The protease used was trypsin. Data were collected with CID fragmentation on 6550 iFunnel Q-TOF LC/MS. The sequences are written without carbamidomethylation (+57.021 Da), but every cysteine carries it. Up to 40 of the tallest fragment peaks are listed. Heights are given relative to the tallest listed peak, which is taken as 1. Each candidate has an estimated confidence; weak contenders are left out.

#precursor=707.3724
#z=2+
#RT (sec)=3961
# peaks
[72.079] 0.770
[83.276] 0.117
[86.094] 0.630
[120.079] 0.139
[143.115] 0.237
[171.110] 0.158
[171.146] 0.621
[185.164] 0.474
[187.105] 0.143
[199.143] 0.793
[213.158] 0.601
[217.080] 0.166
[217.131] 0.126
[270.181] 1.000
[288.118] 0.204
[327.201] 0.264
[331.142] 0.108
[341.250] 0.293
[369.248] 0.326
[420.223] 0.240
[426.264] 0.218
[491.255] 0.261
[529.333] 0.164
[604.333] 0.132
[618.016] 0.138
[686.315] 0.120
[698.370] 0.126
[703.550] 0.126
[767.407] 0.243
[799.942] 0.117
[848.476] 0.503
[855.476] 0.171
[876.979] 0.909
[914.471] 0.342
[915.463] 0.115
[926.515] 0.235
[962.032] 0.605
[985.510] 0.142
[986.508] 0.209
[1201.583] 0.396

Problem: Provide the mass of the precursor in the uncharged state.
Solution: Neutral mass: 1412.730 Da; formula: (m/z − 1.00728) × 2.

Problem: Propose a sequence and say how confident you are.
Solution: IVSEAFYLATSGR
Confidence in the match: confident

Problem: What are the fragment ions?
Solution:
72.08,imm V
86.09,imm L/I
120.08,imm F
185.16,a2
213.16,b2
288.12,SEA internal
420.22,y4
491.26,y5
604.33,y6
698.37,precursor-H2O²⁺
767.41,y7
914.47,y8
985.51,y9
1201.58,y11

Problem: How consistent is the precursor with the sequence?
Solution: Referenced to the computed m/z of 707.3723, the error is +0.2 ppm.

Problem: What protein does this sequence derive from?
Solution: Acetolactate synthase (L484_001099, W9R5V6, Morus notabilis), residues 229 to 241.

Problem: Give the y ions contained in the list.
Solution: y4, y5, y6, y7, y8, y9 and y11.